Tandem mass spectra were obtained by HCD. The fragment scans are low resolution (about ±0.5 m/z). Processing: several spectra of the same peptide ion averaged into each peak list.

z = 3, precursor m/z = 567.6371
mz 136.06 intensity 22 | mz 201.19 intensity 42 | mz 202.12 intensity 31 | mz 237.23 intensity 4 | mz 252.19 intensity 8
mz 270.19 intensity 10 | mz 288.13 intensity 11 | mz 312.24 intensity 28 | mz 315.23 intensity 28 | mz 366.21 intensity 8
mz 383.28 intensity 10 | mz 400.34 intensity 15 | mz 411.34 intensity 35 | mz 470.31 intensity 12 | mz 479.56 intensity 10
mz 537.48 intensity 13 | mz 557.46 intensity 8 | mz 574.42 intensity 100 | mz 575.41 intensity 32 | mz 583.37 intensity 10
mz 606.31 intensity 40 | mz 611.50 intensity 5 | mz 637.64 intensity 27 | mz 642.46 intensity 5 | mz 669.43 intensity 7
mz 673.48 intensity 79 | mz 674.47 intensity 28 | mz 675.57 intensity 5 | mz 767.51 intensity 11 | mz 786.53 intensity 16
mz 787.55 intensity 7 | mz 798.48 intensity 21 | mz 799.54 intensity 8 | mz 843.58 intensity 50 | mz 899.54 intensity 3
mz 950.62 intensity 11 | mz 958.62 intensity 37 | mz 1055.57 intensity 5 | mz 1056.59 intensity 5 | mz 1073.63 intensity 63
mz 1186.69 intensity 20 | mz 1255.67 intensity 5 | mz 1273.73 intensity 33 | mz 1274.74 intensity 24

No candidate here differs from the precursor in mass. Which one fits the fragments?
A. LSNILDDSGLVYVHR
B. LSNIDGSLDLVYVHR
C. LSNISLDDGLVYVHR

(C)

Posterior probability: 99%
Identified fragments: imm(Y) (136.06) | b2 (201.19) | y2 (312.24) | b3 (315.23) | a4 (400.34) | y3 (411.34) | y9^2 (537.48) | y4-NH3 (557.46) | y4 (574.42) | y4 M+1 (575.41) | b6-NH3 (611.50) | y11^2 (637.64) | y5 (673.48) | y5 M+1 (674.47) | y6 (786.53) | y6 M+1 (787.55) | y7 (843.58) | y8 (958.62) | y9-H2O (1055.57) | y9 (1073.63) | y10 (1186.69) | y11-H2O (1255.67) | y11 (1273.73) | y11 M+1 (1274.74)